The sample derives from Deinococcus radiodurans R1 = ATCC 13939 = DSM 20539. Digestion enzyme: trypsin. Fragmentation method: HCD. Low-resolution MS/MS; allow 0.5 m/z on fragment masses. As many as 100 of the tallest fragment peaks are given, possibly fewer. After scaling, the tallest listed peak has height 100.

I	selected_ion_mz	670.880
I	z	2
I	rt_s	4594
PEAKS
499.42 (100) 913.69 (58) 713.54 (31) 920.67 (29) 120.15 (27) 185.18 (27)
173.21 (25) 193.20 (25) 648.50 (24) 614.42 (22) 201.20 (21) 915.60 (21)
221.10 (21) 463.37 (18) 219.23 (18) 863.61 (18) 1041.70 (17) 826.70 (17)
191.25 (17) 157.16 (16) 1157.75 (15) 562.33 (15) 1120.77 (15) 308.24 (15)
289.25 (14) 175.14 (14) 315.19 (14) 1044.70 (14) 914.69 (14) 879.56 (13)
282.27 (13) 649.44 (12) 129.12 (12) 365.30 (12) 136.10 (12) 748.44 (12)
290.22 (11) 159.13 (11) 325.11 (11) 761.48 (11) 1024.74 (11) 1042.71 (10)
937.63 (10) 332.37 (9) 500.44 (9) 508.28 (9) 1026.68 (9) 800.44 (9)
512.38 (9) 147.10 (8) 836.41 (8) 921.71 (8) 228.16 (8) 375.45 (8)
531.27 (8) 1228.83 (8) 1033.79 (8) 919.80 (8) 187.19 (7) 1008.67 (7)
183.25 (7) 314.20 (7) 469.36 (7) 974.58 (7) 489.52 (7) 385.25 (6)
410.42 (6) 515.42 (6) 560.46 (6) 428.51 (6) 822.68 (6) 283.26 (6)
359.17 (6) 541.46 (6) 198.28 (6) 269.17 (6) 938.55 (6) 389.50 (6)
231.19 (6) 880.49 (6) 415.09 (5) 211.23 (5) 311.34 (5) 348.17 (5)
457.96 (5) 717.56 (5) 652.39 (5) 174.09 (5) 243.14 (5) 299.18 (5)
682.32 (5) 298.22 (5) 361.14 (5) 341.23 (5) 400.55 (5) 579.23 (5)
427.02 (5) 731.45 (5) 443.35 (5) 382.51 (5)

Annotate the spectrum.
y(1) +R	175.14
y(4) +PQV	499.42
y(5) +D	614.42
y(6) +V	713.54
y(7) +L	826.70
y(8) +S	913.69
y(9) +Q	1041.70
b(2) +LS	201.20
b(4) +VQ	428.51
b(5) +S	515.42
y(1)-H2O	157.16
y(3)-NH3	385.25
b(2)-H2O	183.25
b(3)-H2O	282.27
b(4)-H2O	410.42
a(2)	173.21
y(4) isotope	500.44
y(8) isotope	914.69
y(9) isotope	1042.71

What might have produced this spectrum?
LSVQSLVDPQVR
Assignment confidence: firm, 99%
Other possibilities: none found

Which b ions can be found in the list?
b2, b4 and b5.

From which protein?
DUF4403 family protein (DR_2599, Q9RR95), residues 170 to 181.

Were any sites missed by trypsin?
No missed sites.

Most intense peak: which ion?
The ion observed at m/z 499.42 is y(4). It represents the last 4 residues (PQVR), charge 1+.